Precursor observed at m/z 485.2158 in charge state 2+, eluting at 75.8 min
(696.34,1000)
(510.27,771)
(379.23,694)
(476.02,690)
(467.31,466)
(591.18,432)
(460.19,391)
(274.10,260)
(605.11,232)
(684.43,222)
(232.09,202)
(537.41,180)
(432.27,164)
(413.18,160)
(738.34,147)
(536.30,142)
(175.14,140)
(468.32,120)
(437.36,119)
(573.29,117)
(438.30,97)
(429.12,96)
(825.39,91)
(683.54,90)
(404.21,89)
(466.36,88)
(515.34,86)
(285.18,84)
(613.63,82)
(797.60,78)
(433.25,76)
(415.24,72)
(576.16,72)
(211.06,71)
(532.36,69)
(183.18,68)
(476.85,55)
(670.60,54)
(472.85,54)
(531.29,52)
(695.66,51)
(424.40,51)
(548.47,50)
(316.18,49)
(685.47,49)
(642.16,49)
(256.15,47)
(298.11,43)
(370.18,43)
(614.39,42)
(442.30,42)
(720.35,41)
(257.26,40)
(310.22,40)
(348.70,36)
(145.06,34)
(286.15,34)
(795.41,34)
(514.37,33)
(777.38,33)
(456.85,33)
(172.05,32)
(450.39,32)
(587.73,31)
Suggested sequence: SGEWMFGR 99%
Formula: C43H60N12O12S | Mass error: -0.4 ppm | Explained intensity: 59% | Organism: Bacillus subtilis | Observed mass: 968.417 Da | Order taken from the database: S1-G2
Labelled peaks: 145.06: b(2), 175.14: y(1), 232.09: y(2), 256.15: b(3)-H2O, 274.10: b(3), 348.70: y(5)²⁺, 379.23: y(3), 404.21: y(6)-H2O²⁺, 413.18: y(6)²⁺, 460.19: b(4), 476.02: precursor-H2O²⁺, 510.27: y(4), 573.29: b(5)-H2O, 591.18: b(5), 696.34: y(5), 720.35: b(6)-H2O, 738.34: b(6), 777.38: b(7)-H2O, 795.41: b(7), 825.39: y(6)

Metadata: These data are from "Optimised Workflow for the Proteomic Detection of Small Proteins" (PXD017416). Species sampled: Bacillus subtilis subsp. subtilis str. 168. Protein digestion was performed with trypsin. The fragments were produced by CID. Fragments were measured at unit resolution, so match them within 0.5 m/z.